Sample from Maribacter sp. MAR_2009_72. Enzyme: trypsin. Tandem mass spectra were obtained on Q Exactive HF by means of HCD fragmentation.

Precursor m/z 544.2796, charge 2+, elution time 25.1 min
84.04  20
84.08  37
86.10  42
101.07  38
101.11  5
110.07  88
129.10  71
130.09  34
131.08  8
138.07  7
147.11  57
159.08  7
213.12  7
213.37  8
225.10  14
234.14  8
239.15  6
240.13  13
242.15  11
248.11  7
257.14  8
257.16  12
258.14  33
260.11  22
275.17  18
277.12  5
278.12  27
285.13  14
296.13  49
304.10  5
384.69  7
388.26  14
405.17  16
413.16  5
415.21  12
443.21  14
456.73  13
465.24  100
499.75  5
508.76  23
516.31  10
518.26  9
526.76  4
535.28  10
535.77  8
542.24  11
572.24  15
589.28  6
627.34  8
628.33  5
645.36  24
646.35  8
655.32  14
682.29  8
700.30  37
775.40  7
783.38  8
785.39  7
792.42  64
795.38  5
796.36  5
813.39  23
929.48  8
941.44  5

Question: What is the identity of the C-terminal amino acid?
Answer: K = lysine.

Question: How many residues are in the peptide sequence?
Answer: 9 amino acid residues.

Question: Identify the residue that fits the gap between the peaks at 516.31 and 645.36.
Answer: The spacing comes out at 129.05. That corresponds to glutamate (E), residue mass 129.04.

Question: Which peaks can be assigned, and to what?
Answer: 147.11 (y1 +K), 275.17 (y2 +Q), 388.26 (y3 +L), 516.31 (y4 +Q), 645.36 (y5 +E), 792.42 (y6 +F), 929.48 (y7 +H), 465.24 (y7²⁺), 508.76 (y8²⁺ +S), 159.08 (b2 +AS), 296.13 (b3 +H), 443.21 (b4 +F), 572.24 (b5 +E), 700.30 (b6 +Q), 813.39 (b7 +L), 941.44 (b8 +Q), 129.10 (y1-H2O), 130.09 (y1-NH3), 258.14 (y2-NH3), 628.33 (y5-NH3), 775.40 (y6-NH3), 456.73 (y7-NH3²⁺), 499.75 (y8-H2O²⁺), 278.12 (b3-H2O), 682.29 (b6-H2O), 795.38 (b7-H2O), 796.36 (b7-NH3), 131.08 (a2), 535.28 (precursor-H2O²⁺), 225.10 (internal SH), 242.15 (internal QL), 257.14 (internal HF-CO), 277.12 (internal FE), 285.13 (internal HF), 405.17 (internal FEQ), 518.26 (internal FEQL), 542.24 (internal HFEQ), 84.04 (imm. E-H2O), 84.08 (imm. K-NH3), 86.10 (imm. L/I), 101.07 (imm. Q), 101.11 (imm. K), 110.07 (imm. H)

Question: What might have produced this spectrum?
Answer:
1) ASHFEQLQK [near certain, 99%]